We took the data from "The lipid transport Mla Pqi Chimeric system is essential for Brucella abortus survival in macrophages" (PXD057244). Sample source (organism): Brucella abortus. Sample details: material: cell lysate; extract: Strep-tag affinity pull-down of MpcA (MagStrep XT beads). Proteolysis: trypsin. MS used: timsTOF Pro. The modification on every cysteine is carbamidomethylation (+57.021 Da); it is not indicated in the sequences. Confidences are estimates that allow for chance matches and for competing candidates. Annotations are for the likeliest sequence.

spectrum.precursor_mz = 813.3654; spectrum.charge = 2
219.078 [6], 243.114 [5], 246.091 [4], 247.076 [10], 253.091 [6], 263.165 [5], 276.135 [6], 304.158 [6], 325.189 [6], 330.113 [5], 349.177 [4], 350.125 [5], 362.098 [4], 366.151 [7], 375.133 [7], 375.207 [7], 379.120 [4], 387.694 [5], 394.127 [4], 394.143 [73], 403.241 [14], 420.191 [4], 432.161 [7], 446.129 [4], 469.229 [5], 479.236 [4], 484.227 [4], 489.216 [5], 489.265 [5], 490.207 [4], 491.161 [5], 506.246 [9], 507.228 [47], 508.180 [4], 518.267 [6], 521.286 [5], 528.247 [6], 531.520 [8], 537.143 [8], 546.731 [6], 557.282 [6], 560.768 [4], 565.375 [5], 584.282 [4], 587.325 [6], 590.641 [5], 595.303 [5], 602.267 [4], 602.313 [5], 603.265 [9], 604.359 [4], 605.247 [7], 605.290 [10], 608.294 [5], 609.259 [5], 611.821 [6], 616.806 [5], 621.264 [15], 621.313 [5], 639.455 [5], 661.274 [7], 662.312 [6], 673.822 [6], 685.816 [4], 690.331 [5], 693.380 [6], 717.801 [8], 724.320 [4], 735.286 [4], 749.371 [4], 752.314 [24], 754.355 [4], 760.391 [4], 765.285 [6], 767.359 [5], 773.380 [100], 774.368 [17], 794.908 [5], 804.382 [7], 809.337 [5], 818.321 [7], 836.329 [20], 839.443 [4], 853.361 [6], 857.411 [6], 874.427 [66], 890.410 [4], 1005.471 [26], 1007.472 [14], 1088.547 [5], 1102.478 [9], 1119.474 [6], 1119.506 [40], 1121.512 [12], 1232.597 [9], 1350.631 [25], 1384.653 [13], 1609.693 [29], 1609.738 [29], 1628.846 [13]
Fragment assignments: 605.290 -> y5+, 773.380 -> y7+, 874.427 -> y8+, 1005.471 -> y9+, 1119.506 -> y10+, 1232.597 -> y11+, 616.806 -> y11++, 690.331 -> y12++, 247.076 -> b2+, 394.143 -> b3+, 507.228 -> b4+, 621.264 -> b5+, 752.314 -> b6+, 853.361 -> b7+, 857.411 -> y8-NH3+, 1102.478 -> y10-NH3+, 608.294 -> y11-NH3++, 489.216 -> b4-H2O+, 603.265 -> b5-H2O+, 735.286 -> b6-NH3+, 836.329 -> b7-NH3+, 219.078 -> a2+, 366.151 -> a3+, 479.236 -> a4+, 724.320 -> a6+, 246.091 -> int(NM), 506.246 -> int(MFLN)
Top candidate: DMFLNMTPASDIDR (prob. 0.99)
Modified residues: none
Calculated mass: 1624.7225 Da
Explained intensity: 51%
Backbone bonds with an ion: 7 of 13
Protein match: PmbA (pmbA, Q579N4)
Residues: 415-428
Species: Brucella abortus
Measured neutral mass: 1624.716 Da
Order not shown by the fragments: D1-M2, P8-A9, S10-R14